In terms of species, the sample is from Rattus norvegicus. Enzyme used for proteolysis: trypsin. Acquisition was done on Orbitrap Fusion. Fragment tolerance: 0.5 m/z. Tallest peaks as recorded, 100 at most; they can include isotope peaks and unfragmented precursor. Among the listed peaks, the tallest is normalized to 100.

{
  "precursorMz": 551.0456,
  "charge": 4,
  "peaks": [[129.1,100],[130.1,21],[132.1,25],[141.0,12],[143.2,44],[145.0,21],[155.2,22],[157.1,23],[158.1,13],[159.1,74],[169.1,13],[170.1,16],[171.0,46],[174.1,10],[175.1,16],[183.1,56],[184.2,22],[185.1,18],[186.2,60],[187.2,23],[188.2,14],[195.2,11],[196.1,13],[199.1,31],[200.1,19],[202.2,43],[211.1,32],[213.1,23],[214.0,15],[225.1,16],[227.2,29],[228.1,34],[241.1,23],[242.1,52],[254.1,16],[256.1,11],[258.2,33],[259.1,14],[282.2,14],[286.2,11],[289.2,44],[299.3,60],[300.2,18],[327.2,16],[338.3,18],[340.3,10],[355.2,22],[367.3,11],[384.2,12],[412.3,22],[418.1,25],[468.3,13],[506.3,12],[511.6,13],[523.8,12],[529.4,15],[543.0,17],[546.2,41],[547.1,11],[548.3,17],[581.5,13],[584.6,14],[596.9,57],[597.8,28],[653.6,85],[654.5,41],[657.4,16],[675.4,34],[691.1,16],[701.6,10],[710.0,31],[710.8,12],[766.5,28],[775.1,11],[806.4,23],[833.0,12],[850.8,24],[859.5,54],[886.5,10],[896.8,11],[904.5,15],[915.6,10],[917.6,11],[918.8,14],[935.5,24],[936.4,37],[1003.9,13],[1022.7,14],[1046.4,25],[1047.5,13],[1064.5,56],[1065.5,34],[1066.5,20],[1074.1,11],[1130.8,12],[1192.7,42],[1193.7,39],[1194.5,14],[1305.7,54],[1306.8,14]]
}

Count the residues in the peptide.
Residue count: 19.

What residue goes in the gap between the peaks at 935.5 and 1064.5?
Gap: 129.0 | Match: glutamate (E) | Residue mass: 129.0

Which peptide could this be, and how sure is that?
LNSGLGQLILKEEMEKENR [99%]

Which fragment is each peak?
y1-18: 157.1
y1: 175.1
b2-17: 211.1
b2: 228.1
y2: 289.2
y5^2: 338.3
b4-17: 355.2
y3: 418.1
y4: 546.2
y4 13C: 547.1
y9^2: 596.9
y10^2: 653.6
y5: 675.4
y11^2: 710.0
y12^2: 766.5
y6: 806.4
y15^2: 915.6
y7: 935.5
y8-18: 1046.4
y8: 1064.5
y8 13C: 1065.5
y9: 1192.7
y9 13C: 1193.7
y10: 1305.7
y10 13C: 1306.8

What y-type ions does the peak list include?
y1, y2, y3, y4, y5, y6, y7, y8, y9, y10, y11, y12 and y15.